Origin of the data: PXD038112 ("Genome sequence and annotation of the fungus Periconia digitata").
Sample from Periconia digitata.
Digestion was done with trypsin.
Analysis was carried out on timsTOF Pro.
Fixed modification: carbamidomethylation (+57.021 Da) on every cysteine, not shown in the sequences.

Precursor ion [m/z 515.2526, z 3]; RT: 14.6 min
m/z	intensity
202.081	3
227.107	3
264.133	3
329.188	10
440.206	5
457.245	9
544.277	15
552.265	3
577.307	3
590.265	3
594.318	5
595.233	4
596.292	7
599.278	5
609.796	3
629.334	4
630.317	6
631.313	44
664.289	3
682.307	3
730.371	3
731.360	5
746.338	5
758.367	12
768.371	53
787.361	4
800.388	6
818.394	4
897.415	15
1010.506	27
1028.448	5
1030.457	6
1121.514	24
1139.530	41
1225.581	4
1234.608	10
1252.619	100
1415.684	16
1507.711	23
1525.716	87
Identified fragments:
- 329.19: y3 +PGR
- 457.25: y4 +Q
- 544.28: y5 +S
- 631.31: y6 +S
- 768.37: y7 +H
- 897.42: y8 +E
- 1010.51: y9 +L
- 1139.53: y10 +E
- 1252.62: y11 +L
- 1415.68: y12 +Y
- 440.21: y8-H2O 2+
- 1121.51: y10-H2O
- 1234.61: y11-H2O
- 629.33: b5-H2O
- 630.32: b5-NH3
- 758.37: b6-H2O
- 599.28: b10-H2O 2+
- 264.13: a2
ID: QYLELEHSSQPGR [99%]
Modifications: none | Chemical formula: C66H102N20O23 | Calculated monoisotopic mass: 1542.7427 Da | Precursor error: -4.3 ppm | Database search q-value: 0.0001 | Protein match: Amine oxidase (PDIGIT_LOCUS6462, A0A9W4XIQ2) | Position in protein: 47-59 | Taxon: Periconia digitata | Observed mass: 1542.736 Da | Stretches of unproven order: P11-R13